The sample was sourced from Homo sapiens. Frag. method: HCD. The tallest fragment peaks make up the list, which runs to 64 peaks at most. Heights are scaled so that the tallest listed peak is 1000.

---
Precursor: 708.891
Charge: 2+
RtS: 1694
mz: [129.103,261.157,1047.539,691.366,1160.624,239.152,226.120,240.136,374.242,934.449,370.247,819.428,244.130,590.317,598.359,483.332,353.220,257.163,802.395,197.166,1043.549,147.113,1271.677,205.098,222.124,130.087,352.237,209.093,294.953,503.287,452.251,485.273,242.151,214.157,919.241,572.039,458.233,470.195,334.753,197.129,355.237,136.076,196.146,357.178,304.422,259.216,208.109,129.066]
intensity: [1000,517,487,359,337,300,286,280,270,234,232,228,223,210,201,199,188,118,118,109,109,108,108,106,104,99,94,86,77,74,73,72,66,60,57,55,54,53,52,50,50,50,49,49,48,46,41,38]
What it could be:
1. KQILDQTSEINK	very strong, 99%
Mods: none
Chemical formula: C60H105N17O22
Calculated monoisotopic mass: 1415.7620 Da
Explained intensity: 80%
Bonds covered: 10 of 11
Protein: Angiopoietin-2 (ANGPT2, O15123)
Measured neutral mass: 1415.767 Da
Residues the ladder does not order: K1-Q2
Fragment annotation: {"y1-H2O": 129.103, "y1-NH3": 130.087, "y1": 147.113, "internal-QI-CO": 214.157, "b2-H2O": 239.152, "b2-NH3": 240.136, "internal-QI": 242.151, "y2-NH3": 244.130, "b2": 257.163, "y2": 261.157, "b3-H2O": 352.237, "b3-NH3": 353.220, "internal-QIL": 355.237, "internal-LDQ": 357.178, "b3": 370.247, "y3": 374.242, "b4": 483.332, "y4-H2O": 485.273, "y4": 503.287, "y5": 590.317, "b5": 598.359, "y6": 691.366, "y7-NH3": 802.395, "y7": 819.428, "y8": 934.449, "b9": 1043.549, "y9": 1047.539, "y10": 1160.624}